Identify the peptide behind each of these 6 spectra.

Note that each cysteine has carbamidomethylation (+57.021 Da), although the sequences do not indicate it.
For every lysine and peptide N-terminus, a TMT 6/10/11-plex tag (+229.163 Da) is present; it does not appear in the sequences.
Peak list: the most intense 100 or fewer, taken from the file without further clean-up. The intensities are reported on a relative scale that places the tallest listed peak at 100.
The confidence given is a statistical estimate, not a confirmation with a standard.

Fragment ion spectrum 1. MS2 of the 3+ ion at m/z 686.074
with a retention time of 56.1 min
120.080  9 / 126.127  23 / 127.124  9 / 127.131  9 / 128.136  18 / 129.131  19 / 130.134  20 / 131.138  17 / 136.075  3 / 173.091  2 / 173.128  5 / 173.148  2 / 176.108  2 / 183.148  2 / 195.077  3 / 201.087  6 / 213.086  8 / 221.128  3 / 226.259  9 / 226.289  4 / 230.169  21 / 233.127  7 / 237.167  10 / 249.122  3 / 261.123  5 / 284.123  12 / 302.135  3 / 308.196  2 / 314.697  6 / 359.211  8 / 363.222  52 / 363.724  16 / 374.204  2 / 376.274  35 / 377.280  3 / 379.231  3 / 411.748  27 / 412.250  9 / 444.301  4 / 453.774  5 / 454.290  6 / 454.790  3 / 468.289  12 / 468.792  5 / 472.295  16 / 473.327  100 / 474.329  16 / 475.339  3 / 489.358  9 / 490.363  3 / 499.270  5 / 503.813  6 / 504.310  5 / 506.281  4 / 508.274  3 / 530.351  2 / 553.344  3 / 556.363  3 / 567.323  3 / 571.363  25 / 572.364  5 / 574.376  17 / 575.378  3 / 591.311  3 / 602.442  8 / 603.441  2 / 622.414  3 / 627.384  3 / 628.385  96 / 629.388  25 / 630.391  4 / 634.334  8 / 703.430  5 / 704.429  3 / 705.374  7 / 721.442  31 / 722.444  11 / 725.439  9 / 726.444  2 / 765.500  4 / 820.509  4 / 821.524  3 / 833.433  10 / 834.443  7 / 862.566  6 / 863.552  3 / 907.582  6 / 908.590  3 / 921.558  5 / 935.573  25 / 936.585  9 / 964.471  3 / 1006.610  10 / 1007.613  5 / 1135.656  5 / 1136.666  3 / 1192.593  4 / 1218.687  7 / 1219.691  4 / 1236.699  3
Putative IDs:
1) ELVGPPLAETVFTPK	99%
Mods: only the fixed ones
Order taken from the database: P6-L7
Assignments:
473.327 → y2
628.385 → b4
376.274 → y1
721.442 → y4
935.573 → b7
629.388 → b4 M+1
571.363 → b3
126.127 → reporter
230.169 → whole tag
130.134 → reporter
129.131 → reporter
128.136 → reporter
574.376 → y3
131.138 → reporter
474.329 → y2 M+1
472.295 → b2
284.123 → AET-H2O internal
722.444 → y4 M+1
1006.610 → b8
237.167 → y2++
127.131 → reporter
120.080 → Imm-F
936.585 → b7 M+1
725.439 → b5
127.124 → reporter
359.211 → b1
1218.687 → b10-H2O
907.582 → a7
201.087 → AE internal
454.290 → b2-H2O
1007.613 → b8 M+1
703.430 → y4-H2O
572.364 → b3 M+1
921.558 → y6
1135.656 → b9
1219.691 → b10-H2O M+1
820.509 → y5
444.301 → a2
630.391 → b4 M+2
575.378 → y3 M+1
377.280 → y1 M+1
249.122 → FT internal
1136.666 → b9 M+1
221.128 → FT-CO internal
556.363 → y3-H2O
508.274 → PPLAE internal
908.590 → a7 M+1
704.429 → y4-H2O M+1
1236.699 → b10
379.231 → PPLA internal
302.135 → AET internal
308.196 → PPL internal
173.091 → AE-CO internal
726.444 → b5 M+1

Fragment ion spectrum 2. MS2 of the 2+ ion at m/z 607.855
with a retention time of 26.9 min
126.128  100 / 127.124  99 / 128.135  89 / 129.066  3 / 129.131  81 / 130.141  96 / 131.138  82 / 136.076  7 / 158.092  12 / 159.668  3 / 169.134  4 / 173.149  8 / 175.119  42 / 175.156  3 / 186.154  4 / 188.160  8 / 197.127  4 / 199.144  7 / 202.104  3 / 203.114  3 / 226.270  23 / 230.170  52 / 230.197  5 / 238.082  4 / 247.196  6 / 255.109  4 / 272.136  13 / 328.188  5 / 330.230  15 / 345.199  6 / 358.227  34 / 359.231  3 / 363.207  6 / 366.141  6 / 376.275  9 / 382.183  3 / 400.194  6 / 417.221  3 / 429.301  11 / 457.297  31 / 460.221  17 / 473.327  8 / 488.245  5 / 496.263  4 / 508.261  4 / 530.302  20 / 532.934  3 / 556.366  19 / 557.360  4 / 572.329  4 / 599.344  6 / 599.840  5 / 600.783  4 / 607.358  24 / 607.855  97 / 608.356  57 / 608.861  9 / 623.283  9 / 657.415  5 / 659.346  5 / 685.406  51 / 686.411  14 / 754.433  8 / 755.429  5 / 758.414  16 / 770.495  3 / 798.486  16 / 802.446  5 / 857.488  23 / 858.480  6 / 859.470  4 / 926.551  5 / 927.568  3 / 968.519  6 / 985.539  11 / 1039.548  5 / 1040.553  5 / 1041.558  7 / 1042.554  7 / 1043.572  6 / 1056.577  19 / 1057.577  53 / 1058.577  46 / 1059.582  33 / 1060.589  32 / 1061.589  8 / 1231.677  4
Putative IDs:
1) QVVELQNR	99%
Mods: only the fixed ones
Order taken from the database: none
Assignments:
126.128 → reporter
127.124 → reporter
607.855 → precursor++
130.141 → reporter
128.135 → reporter
131.138 → reporter
129.131 → reporter
608.356 → precursor++ M+1
230.170 → whole tag
685.406 → b4
175.119 → y1
358.227 → b1
457.297 → b2
857.488 → y7
530.302 → y4
556.366 → b3
758.414 → y6
798.486 → b5
330.230 → a1
686.411 → b4 M+1
272.136 → y2-NH3
158.092 → y1-NH3
429.301 → a2
608.861 → precursor++ M+2
199.144 → VV internal
599.344 → precursor-NH3++
400.194 → y3-NH3
328.188 → VVE internal
657.415 → a4
926.551 → b6
659.346 → y5
359.231 → b1 M+1
417.221 → y3
770.495 → a5

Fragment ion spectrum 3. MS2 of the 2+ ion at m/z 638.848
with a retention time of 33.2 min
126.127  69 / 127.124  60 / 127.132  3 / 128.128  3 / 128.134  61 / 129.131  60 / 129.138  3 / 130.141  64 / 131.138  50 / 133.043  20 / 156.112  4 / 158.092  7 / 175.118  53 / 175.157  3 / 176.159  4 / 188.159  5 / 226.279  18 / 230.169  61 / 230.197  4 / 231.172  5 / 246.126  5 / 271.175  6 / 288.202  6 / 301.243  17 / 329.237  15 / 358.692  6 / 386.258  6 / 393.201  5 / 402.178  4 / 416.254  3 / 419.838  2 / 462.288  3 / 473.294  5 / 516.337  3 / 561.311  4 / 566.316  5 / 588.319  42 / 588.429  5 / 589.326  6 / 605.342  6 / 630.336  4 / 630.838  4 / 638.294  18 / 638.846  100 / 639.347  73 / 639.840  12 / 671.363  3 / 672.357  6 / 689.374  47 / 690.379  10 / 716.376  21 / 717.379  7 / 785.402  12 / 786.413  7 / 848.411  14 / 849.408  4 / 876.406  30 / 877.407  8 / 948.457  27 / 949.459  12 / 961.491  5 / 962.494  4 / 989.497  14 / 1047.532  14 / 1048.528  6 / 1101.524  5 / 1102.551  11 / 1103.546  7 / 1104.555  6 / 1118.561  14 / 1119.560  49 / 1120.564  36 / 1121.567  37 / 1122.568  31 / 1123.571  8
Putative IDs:
1) VGSDQCLLR	99%
Mods: only the fixed ones
Order taken from the database: none
Assignments:
638.846 → precursor++
639.347 → precursor++ M+1
126.127 → reporter
130.141 → reporter
230.169 → whole tag
128.134 → reporter
129.131 → reporter
127.124 → reporter
175.118 → y1
131.138 → reporter
689.374 → y5
588.319 → b4
876.406 → b6
948.457 → y8
716.376 → b5
133.043 → Imm-C(cam)
301.243 → a1
329.237 → b1
989.497 → b7
848.411 → a6
949.459 → y8 M+1
690.379 → y5 M+1
877.407 → b6 M+1
717.379 → b5 M+1
158.092 → y1-NH3
271.175 → y2-NH3
386.258 → b2
288.202 → y2
589.326 → b4 M+1
473.294 → b3
231.172 → whole tag M+1
961.491 → a7
630.336 → precursor-NH3++
849.408 → a6 M+1
561.311 → y4
630.838 → precursor-NH3++ M+1
402.178 → QCL internal
962.494 → a7 M+1
127.132 → reporter
128.128 → reporter
129.138 → reporter

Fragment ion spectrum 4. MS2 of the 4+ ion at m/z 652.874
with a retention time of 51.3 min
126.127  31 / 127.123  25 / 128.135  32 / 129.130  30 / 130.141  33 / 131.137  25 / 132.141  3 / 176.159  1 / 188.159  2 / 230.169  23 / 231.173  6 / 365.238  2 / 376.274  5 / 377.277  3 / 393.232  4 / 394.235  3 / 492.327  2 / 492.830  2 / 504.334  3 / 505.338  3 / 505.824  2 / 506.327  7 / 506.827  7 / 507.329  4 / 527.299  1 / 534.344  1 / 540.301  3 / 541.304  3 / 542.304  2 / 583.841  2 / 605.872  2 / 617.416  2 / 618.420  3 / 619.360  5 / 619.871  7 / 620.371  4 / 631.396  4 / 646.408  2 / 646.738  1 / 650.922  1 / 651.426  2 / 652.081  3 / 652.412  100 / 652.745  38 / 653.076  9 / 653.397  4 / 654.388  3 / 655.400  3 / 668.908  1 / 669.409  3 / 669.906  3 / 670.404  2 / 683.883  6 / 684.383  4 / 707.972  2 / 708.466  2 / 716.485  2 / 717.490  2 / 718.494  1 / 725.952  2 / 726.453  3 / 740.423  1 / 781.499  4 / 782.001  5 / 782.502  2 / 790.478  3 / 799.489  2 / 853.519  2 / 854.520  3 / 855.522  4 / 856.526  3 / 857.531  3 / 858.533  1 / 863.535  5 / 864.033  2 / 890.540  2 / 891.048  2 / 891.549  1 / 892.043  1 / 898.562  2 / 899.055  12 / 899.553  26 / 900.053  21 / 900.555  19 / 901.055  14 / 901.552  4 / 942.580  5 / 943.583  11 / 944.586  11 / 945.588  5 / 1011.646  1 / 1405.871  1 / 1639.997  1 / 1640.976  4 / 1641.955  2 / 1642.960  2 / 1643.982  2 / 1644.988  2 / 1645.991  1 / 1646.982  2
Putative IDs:
1) KYSDTIAELQELQPSAK	90%
Mods: only the fixed ones
Order taken from the database: K1-T5, Q10-Q13, S15-A16
Assignments:
130.141 → reporter
128.135 → reporter
126.127 → reporter
129.130 → reporter
127.123 → reporter
131.137 → reporter
230.169 → whole tag
231.173 → whole tag M+1
683.883 → b8++
619.360 → b7++
376.274 → y1
631.396 → y4
855.522 → y6-NH3
684.383 → b8++ M+1
856.526 → y6-NH3 M+1
132.141 → reporter M+1
854.520 → y6-H2O
377.277 → y1 M+1
857.531 → y6-NH3 M+2
583.841 → b6++
740.423 → b9++
534.344 → y3
858.533 → y6-NH3 M+3
527.299 → b5++

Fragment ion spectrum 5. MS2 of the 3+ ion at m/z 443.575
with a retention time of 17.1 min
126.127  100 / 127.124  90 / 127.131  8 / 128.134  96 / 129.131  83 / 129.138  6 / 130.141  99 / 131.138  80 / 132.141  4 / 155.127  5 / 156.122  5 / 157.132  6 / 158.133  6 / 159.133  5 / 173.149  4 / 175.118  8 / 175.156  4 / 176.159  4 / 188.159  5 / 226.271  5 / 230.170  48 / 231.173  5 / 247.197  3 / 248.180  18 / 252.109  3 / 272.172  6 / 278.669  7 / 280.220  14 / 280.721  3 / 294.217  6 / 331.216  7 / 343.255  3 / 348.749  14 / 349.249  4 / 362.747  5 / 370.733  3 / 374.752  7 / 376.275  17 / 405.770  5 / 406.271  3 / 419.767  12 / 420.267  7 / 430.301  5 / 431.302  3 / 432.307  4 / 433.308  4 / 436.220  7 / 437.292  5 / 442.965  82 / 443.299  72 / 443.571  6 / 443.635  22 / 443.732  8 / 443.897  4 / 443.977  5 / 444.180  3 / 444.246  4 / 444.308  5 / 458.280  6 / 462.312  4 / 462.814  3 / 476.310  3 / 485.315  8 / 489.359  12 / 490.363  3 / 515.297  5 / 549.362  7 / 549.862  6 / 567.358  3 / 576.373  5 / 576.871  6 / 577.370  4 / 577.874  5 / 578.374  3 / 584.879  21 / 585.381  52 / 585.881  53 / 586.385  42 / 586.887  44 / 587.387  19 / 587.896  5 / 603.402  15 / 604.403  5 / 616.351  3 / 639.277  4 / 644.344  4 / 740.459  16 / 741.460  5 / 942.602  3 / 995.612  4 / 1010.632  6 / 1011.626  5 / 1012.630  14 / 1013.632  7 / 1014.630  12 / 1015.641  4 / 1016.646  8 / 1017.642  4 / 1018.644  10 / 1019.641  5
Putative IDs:
1) LDGEEQRPR	90%
Mods: only the fixed ones
Order taken from the database: Q6-R7
Assignments:
126.127 → reporter
130.141 → reporter
128.134 → reporter
127.124 → reporter
129.131 → reporter
131.138 → reporter
230.170 → whole tag
175.118 → y1
127.131 → reporter
278.669 → y4++
436.220 → y7++
129.138 → reporter
272.172 → y2
443.571 → precursor+++
458.280 → b2
231.173 → whole tag M+1
515.297 → b3
132.141 → reporter M+1
644.344 → b4
343.255 → b1
616.351 → a4

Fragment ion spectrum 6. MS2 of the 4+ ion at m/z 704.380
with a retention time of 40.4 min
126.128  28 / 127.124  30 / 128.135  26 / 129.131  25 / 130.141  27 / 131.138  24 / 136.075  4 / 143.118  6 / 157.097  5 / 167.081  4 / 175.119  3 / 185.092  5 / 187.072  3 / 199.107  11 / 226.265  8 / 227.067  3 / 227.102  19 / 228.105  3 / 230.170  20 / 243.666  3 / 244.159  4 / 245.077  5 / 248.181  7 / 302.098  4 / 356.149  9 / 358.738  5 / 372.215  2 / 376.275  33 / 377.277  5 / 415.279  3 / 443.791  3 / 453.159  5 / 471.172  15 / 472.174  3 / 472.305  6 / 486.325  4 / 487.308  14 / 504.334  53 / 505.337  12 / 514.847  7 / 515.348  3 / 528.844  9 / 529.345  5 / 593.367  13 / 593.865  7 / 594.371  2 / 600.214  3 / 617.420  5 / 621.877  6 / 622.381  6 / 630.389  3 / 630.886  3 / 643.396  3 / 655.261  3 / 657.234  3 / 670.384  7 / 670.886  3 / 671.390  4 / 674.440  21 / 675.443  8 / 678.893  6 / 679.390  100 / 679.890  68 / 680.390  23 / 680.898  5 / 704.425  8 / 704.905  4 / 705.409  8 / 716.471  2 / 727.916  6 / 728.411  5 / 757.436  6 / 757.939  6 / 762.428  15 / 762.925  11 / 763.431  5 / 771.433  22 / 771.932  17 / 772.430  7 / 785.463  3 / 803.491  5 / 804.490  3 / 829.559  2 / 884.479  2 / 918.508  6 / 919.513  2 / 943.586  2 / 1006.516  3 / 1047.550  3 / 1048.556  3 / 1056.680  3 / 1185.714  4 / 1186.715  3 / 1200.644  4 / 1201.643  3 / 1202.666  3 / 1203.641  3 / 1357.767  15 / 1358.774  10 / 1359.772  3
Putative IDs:
1) KELGGLEGDPSPEEDEGIQK	99%
Mods: only the fixed ones
Order taken from the database: K1-E2, P12-E13
Assignments:
679.390 → b9++
679.890 → b9++ M+1
504.334 → y2
376.275 → y1
127.124 → reporter
126.128 → reporter
130.141 → reporter
128.135 → reporter
129.131 → reporter
131.138 → reporter
680.390 → b9++ M+2
771.433 → b11++
674.440 → y4
230.170 → whole tag
227.102 → PE internal
771.932 → b11++ M+1
471.172 → PEED internal
762.428 → b11-H2O++
1357.767 → b9
487.308 → y2-NH3
593.367 → b7++
505.337 → y2 M+1
199.107 → PE-CO internal
762.925 → b11-H2O++ M+1
1358.774 → b9 M+1
528.844 → b6++
675.443 → y4 M+1
593.865 → b7++ M+1
772.430 → b11++ M+2
670.384 → b9-H2O++
918.508 → y6
727.916 → b10++
621.877 → b8++
472.305 → b5++
622.381 → b8++ M+1
157.097 → PS-CO internal
529.345 → b6++ M+1
617.420 → y3
763.431 → b11-H2O++ M+2
803.491 → y5
680.898 → b9++ M+3
728.411 → b10++ M+1
377.277 → y1 M+1
358.738 → b2++
185.092 → PS internal
245.077 → ED internal
302.098 → EGD internal
486.325 → y2-H2O
167.081 → PS-H2O internal
1185.714 → b7
244.159 → y2-NH3++
671.390 → b9-H2O++ M+2
1359.772 → b9 M+2
472.174 → PEED internal M+1
187.072 → EG internal
670.886 → b9-H2O++ M+1
657.234 → PEEDEG internal
1047.550 → y7
227.067 → ED-H2O internal
804.490 → y5 M+1
1186.715 → b7 M+1
1048.556 → y7 M+1
785.463 → y5-H2O
443.791 → b4++
1006.516 → b15++
1056.680 → b6
655.261 → PSPEED internal
600.214 → PEEDE internal
415.279 → b3++
228.105 → PE internal M+1
884.479 → b13++
829.559 → b3
594.371 → b7++ M+2
716.471 → b2
919.513 → y6 M+1

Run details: The sample under study is from Homo sapiens. Recorded for this sample: strain: SaOS-2; material: osteosarcoma cells; tmt mix: MST4 overexpression and empty vector control, three replicates each. Cleavage enzyme: trypsin. Acquisition: HCD on Orbitrap Fusion.